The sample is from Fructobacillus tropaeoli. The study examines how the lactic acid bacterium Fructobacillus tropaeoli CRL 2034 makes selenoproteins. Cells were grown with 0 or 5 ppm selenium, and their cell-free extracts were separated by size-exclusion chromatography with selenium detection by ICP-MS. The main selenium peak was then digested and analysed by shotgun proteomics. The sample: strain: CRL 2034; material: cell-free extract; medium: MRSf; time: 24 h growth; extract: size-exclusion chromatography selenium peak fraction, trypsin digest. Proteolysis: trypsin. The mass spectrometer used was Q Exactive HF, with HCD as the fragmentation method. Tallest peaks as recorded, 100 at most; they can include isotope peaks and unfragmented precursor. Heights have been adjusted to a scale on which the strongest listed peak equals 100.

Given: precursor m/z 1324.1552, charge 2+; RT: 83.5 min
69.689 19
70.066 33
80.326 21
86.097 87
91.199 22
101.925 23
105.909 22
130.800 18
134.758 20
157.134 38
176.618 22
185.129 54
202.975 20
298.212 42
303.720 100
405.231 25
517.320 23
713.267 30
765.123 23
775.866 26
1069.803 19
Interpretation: ALLFDEPTSALDPEMIGDVLDVMR
Conf.: 60%
Close rivals: none in contention
Neutral mass: 2646.296 Da
Peak assignments: 70.066 [P immonium]; 86.097 [L/I immonium]; 157.134 [a2]; 185.129 [b2]; 298.212 [b3]; 405.231 [y3]